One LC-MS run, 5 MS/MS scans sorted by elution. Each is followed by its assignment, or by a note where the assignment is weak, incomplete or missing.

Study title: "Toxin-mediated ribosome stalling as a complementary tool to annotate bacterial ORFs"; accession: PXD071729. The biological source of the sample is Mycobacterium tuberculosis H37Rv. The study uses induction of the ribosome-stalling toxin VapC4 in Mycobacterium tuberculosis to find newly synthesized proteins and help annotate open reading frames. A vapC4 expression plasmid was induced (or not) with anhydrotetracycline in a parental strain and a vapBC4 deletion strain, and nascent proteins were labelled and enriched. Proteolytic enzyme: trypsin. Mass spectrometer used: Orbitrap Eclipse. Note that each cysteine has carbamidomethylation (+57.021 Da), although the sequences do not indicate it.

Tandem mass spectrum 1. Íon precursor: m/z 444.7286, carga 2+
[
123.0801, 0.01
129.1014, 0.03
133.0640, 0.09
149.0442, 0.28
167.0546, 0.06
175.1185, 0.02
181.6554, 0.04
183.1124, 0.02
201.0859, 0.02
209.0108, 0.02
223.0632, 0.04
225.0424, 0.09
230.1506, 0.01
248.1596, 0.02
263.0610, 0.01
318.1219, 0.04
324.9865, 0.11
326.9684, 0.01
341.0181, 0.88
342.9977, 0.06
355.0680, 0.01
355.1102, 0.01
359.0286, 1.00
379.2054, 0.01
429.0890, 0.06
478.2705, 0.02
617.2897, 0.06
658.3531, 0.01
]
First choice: (-17.03)-QVAEVMTK [strong]
Molecular formula: C38H65N9O13S
Mass error: +0.4 ppm
What each peak is:
[
123.0801, 0.01 [none]
129.1014, 0.03 [y1-H2O]
133.0640, 0.09 [none]
149.0442, 0.28 [none]
167.0546, 0.06 [none]
175.1185, 0.02 [none]
181.6554, 0.04 [none]
183.1124, 0.02 [a2]
201.0859, 0.02 [none]
209.0108, 0.02 [none]
223.0632, 0.04 [none]
225.0424, 0.09 [none]
230.1506, 0.01 [y2-H2O]
248.1596, 0.02 [y2]
263.0610, 0.01 [none]
318.1219, 0.04 [none]
324.9865, 0.11 [none]
326.9684, 0.01 [none]
341.0181, 0.88 [none]
342.9977, 0.06 [none]
355.0680, 0.01 [none]
355.1102, 0.01 [none]
359.0286, 1.00 [none]
379.2054, 0.01 [y3]
429.0890, 0.06 [none]
478.2705, 0.02 [y4]
617.2897, 0.06 [none]
658.3531, 0.01 [none]
]

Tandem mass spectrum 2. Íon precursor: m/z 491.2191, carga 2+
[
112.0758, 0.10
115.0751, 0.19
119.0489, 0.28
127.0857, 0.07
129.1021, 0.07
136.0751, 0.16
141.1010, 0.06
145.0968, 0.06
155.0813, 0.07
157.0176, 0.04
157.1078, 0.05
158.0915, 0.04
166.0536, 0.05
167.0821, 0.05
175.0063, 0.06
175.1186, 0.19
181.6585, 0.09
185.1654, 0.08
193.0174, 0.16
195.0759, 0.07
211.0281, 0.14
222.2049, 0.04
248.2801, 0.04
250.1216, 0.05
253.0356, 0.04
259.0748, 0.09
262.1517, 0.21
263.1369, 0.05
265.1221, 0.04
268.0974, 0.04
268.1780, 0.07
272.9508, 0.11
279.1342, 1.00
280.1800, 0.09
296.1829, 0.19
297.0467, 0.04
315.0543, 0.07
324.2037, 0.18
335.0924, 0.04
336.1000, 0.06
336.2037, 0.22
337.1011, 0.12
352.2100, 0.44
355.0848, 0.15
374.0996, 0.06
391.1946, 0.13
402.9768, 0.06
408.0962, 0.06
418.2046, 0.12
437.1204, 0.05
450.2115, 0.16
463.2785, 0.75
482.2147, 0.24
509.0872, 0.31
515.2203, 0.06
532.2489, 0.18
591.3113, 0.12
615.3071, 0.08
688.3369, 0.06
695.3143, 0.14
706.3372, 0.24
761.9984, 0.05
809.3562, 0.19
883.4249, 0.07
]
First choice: QM(+15.99)DTVESR [very strong]
Molecular formula: C37H64N12O17S
Mass error: +0.3 ppm
What each peak is:
[
112.0758, 0.10 [none]
115.0751, 0.19 [none]
119.0489, 0.28 [none]
127.0857, 0.07 [none]
129.1021, 0.07 [none]
136.0751, 0.16 [none]
141.1010, 0.06 [none]
145.0968, 0.06 [none]
155.0813, 0.07 [none]
157.0176, 0.04 [none]
157.1078, 0.05 [y1-H2O]
158.0915, 0.04 [y1-NH3]
166.0536, 0.05 [none]
167.0821, 0.05 [none]
175.0063, 0.06 [none]
175.1186, 0.19 [y1]
181.6585, 0.09 [none]
185.1654, 0.08 [none]
193.0174, 0.16 [none]
195.0759, 0.07 [none]
211.0281, 0.14 [none]
222.2049, 0.04 [none]
248.2801, 0.04 [none]
250.1216, 0.05 [none]
253.0356, 0.04 [none]
259.0748, 0.09 [b2-NH3]
262.1517, 0.21 [y2]
263.1369, 0.05 [none]
265.1221, 0.04 [none]
268.0974, 0.04 [none]
268.1780, 0.07 [none]
272.9508, 0.11 [none]
279.1342, 1.00 [none]
280.1800, 0.09 [none]
296.1829, 0.19 [none]
297.0467, 0.04 [none]
315.0543, 0.07 [none]
324.2037, 0.18 [none]
335.0924, 0.04 [none]
336.1000, 0.06 [none]
336.2037, 0.22 [none]
337.1011, 0.12 [none]
352.2100, 0.44 [none]
355.0848, 0.15 [none]
374.0996, 0.06 [b3-NH3]
391.1946, 0.13 [y3]
402.9768, 0.06 [none]
408.0962, 0.06 [none]
418.2046, 0.12 [none]
437.1204, 0.05 [none]
450.2115, 0.16 [none]
463.2785, 0.75 [none]
482.2147, 0.24 [precursor-H2O(2+)]
509.0872, 0.31 [none]
515.2203, 0.06 [none]
532.2489, 0.18 [none]
591.3113, 0.12 [y5]
615.3071, 0.08 [none]
688.3369, 0.06 [none]
695.3143, 0.14 [none]
706.3372, 0.24 [y6]
761.9984, 0.05 [none]
809.3562, 0.19 [none]
883.4249, 0.07 [none]
]

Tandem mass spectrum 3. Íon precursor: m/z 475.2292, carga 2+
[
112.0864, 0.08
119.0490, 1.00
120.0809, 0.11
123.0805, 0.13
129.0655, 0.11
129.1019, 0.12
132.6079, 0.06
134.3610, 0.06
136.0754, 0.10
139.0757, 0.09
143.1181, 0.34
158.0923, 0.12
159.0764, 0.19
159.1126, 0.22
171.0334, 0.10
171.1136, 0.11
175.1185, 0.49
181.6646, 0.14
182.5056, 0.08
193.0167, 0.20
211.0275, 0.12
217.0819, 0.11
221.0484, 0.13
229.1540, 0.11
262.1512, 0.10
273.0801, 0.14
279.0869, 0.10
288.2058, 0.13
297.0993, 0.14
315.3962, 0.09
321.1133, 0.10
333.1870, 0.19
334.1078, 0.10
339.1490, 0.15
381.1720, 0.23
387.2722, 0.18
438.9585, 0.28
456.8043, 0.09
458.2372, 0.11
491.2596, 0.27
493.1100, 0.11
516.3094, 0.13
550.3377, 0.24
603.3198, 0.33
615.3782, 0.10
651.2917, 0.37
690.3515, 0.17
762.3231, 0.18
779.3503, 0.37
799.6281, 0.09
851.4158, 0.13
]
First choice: AVQCSAASR [very strong]
Molecular formula: C36H64N14O14S
Mass error: -0.9 ppm
What each peak is:
[
112.0864, 0.08 [Imm-R-NH3]
119.0490, 1.00 [none]
120.0809, 0.11 [none]
123.0805, 0.13 [none]
129.0655, 0.11 [none]
129.1019, 0.12 [none]
132.6079, 0.06 [none]
134.3610, 0.06 [none]
136.0754, 0.10 [none]
139.0757, 0.09 [none]
143.1181, 0.34 [a2]
158.0923, 0.12 [y1-NH3]
159.0764, 0.19 [none]
159.1126, 0.22 [none]
171.0334, 0.10 [none]
171.1136, 0.11 [b2]
175.1185, 0.49 [y1]
181.6646, 0.14 [none]
182.5056, 0.08 [none]
193.0167, 0.20 [none]
211.0275, 0.12 [none]
217.0819, 0.11 [none]
221.0484, 0.13 [none]
229.1540, 0.11 [none]
262.1512, 0.10 [y2]
273.0801, 0.14 [none]
279.0869, 0.10 [none]
288.2058, 0.13 [none]
297.0993, 0.14 [none]
315.3962, 0.09 [none]
321.1133, 0.10 [none]
333.1870, 0.19 [y3]
334.1078, 0.10 [none]
339.1490, 0.15 [none]
381.1720, 0.23 [y7-H2O(2+)]
387.2722, 0.18 [none]
438.9585, 0.28 [none]
456.8043, 0.09 [none]
458.2372, 0.11 [none]
491.2596, 0.27 [y5]
493.1100, 0.11 [none]
516.3094, 0.13 [none]
550.3377, 0.24 [none]
603.3198, 0.33 [none]
615.3782, 0.10 [none]
651.2917, 0.37 [y6]
690.3515, 0.17 [none]
762.3231, 0.18 [y7-NH3]
779.3503, 0.37 [y7]
799.6281, 0.09 [none]
851.4158, 0.13 [none]
]

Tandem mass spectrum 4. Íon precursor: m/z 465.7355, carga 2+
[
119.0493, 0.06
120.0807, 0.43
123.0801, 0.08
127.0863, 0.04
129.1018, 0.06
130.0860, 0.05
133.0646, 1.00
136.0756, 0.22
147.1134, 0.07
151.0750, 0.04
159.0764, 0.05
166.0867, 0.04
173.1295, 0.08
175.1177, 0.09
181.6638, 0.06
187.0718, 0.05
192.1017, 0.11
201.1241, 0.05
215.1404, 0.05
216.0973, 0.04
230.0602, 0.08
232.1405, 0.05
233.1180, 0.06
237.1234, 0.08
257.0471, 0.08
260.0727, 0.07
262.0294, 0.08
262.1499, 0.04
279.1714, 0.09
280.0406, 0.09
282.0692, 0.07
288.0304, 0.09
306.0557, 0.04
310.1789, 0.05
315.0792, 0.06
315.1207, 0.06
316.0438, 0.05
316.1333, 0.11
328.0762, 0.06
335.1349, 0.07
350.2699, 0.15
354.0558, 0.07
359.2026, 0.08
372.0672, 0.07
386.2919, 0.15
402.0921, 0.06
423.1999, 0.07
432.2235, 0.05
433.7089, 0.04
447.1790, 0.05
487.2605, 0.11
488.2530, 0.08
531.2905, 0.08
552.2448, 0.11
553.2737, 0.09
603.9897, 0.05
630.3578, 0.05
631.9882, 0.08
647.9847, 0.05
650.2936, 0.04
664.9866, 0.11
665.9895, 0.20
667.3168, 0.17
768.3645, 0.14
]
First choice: NGEVVAEGR [strong]
Molecular formula: C37H63N13O15
Mass error: -0.2 ppm
What each peak is:
[
119.0493, 0.06 [none]
120.0807, 0.43 [none]
123.0801, 0.08 [none]
127.0863, 0.04 [none]
129.1018, 0.06 [none]
130.0860, 0.05 [none]
133.0646, 1.00 [none]
136.0756, 0.22 [none]
147.1134, 0.07 [none]
151.0750, 0.04 [none]
159.0764, 0.05 [none]
166.0867, 0.04 [none]
173.1295, 0.08 [none]
175.1177, 0.09 [y1]
181.6638, 0.06 [none]
187.0718, 0.05 [none]
192.1017, 0.11 [none]
201.1241, 0.05 [none]
215.1404, 0.05 [none]
216.0973, 0.04 [none]
230.0602, 0.08 [none]
232.1405, 0.05 [y2]
233.1180, 0.06 [none]
237.1234, 0.08 [none]
257.0471, 0.08 [none]
260.0727, 0.07 [none]
262.0294, 0.08 [none]
262.1499, 0.04 [none]
279.1714, 0.09 [none]
280.0406, 0.09 [none]
282.0692, 0.07 [none]
288.0304, 0.09 [none]
306.0557, 0.04 [none]
310.1789, 0.05 [none]
315.0792, 0.06 [none]
315.1207, 0.06 [none]
316.0438, 0.05 [none]
316.1333, 0.11 [none]
328.0762, 0.06 [none]
335.1349, 0.07 [none]
350.2699, 0.15 [none]
354.0558, 0.07 [none]
359.2026, 0.08 [none]
372.0672, 0.07 [none]
386.2919, 0.15 [none]
402.0921, 0.06 [none]
423.1999, 0.07 [none]
432.2235, 0.05 [y4]
433.7089, 0.04 [none]
447.1790, 0.05 [none]
487.2605, 0.11 [none]
488.2530, 0.08 [none]
531.2905, 0.08 [y5]
552.2448, 0.11 [none]
553.2737, 0.09 [none]
603.9897, 0.05 [none]
630.3578, 0.05 [y6]
631.9882, 0.08 [none]
647.9847, 0.05 [none]
650.2936, 0.04 [none]
664.9866, 0.11 [none]
665.9895, 0.20 [none]
667.3168, 0.17 [none]
768.3645, 0.14 [none]
]

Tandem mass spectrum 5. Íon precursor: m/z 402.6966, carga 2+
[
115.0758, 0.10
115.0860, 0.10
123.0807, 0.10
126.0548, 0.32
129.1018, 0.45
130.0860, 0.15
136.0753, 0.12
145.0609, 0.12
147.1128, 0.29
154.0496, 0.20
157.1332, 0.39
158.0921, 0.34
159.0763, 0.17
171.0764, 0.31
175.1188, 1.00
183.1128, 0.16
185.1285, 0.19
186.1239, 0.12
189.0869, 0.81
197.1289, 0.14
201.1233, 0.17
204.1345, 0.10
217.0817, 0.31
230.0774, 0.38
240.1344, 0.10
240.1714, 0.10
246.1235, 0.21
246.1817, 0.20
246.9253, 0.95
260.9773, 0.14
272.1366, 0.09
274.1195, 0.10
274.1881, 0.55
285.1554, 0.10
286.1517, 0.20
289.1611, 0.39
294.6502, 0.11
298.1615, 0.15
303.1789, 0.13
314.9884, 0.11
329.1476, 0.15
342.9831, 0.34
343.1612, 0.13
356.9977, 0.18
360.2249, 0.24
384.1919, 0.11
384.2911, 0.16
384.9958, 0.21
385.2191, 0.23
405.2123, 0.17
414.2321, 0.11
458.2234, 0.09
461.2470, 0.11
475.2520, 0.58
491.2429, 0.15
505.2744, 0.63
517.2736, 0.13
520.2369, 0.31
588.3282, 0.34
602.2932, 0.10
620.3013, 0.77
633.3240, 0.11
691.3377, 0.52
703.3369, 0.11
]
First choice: GNLDTER [moderate]; TGELDNR [very weak]
What each peak is for the first candidate:
[
115.0758, 0.10 [none]
115.0860, 0.10 [none]
123.0807, 0.10 [none]
126.0548, 0.32 [none]
129.1018, 0.45 [none]
130.0860, 0.15 [none]
136.0753, 0.12 [none]
145.0609, 0.12 [none]
147.1128, 0.29 [none]
154.0496, 0.20 [none]
157.1332, 0.39 [none]
158.0921, 0.34 [y1-NH3]
159.0763, 0.17 [none]
171.0764, 0.31 [none]
175.1188, 1.00 [y1]
183.1128, 0.16 [none]
185.1285, 0.19 [none]
186.1239, 0.12 [none]
189.0869, 0.81 [none]
197.1289, 0.14 [none]
201.1233, 0.17 [none]
204.1345, 0.10 [none]
217.0817, 0.31 [none]
230.0774, 0.38 [none]
240.1344, 0.10 [none]
240.1714, 0.10 [none]
246.1235, 0.21 [none]
246.1817, 0.20 [none]
246.9253, 0.95 [none]
260.9773, 0.14 [none]
272.1366, 0.09 [none]
274.1195, 0.10 [none]
274.1881, 0.55 [none]
285.1554, 0.10 [b3]
286.1517, 0.20 [y2-H2O]
289.1611, 0.39 [none]
294.6502, 0.11 [none]
298.1615, 0.15 [none]
303.1789, 0.13 [none]
314.9884, 0.11 [none]
329.1476, 0.15 [none]
342.9831, 0.34 [none]
343.1612, 0.13 [none]
356.9977, 0.18 [none]
360.2249, 0.24 [none]
384.1919, 0.11 [none]
384.2911, 0.16 [none]
384.9958, 0.21 [none]
385.2191, 0.23 [none]
405.2123, 0.17 [y3]
414.2321, 0.11 [none]
458.2234, 0.09 [none]
461.2470, 0.11 [none]
475.2520, 0.58 [none]
491.2429, 0.15 [none]
505.2744, 0.63 [none]
517.2736, 0.13 [none]
520.2369, 0.31 [y4]
588.3282, 0.34 [none]
602.2932, 0.10 [none]
620.3013, 0.77 [none]
633.3240, 0.11 [y5]
691.3377, 0.52 [none]
703.3369, 0.11 [none]
]